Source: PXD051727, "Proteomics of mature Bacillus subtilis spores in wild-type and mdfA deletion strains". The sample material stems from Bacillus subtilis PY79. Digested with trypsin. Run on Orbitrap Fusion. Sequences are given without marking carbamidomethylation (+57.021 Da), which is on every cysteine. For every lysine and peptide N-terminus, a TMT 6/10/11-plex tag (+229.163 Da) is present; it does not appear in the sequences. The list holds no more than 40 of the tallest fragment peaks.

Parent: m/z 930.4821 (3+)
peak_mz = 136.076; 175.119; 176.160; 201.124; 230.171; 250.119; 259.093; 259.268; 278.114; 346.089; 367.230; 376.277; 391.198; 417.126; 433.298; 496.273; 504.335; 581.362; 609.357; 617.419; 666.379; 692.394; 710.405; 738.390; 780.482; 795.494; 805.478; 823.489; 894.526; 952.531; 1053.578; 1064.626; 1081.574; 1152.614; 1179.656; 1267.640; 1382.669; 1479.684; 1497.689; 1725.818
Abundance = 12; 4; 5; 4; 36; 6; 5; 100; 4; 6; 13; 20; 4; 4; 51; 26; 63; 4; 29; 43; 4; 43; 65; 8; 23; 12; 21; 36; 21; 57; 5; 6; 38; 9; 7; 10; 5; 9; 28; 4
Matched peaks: [(136.076, "immonium Y"), (230.171, "tag ion"), (250.119, "internal-NY-CO"), (259.093, "internal-EE"), (278.114, "internal-NY"), (346.089, "internal-DN[+0.9840]D"), (367.230, "b1"), (376.277, "y1"), (391.198, "internal-LNY"), (417.126, "internal-ADN[+0.9840]D"), (433.298, "y2"), (496.273, "b2"), (504.335, "y3"), (581.362, "a3"), (609.357, "b3"), (617.419, "y4"), (692.394, "b4-H2O"), (710.405, "b4"), (780.482, "y5"), (795.494, "a5"), (805.478, "b5-H2O"), (823.489, "b5"), (894.526, "y6"), (952.531, "b6"), (1053.578, "a7"), (1064.626, "y8"), (1081.574, "b7"), (1152.614, "b8"), (1179.656, "y9"), (1267.640, "b9"), (1382.669, "b10"), (1479.684, "b11-H2O"), (1497.689, "b11"), (1725.818, "b13")]
Peptide: HELTIEEADN[+0.9840]DLDGLNYLAGK
Posterior probability: 0.98
PTMs: deamidation on N10 | Calculated monoisotopic mass: 2788.4173 Da | Mass error: +2.6 ppm | Explained intensity: 85% | Cleavages seen: 19 of 20 | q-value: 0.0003 | From protein: Glucose-6-phosphate isomerase (pgi, P80860) | Position in protein: 336-356 | Protein's organism: Bacillus subtilis | Observed mass: 2788.424 Da | Residues whose order the peaks leave open: G14-L15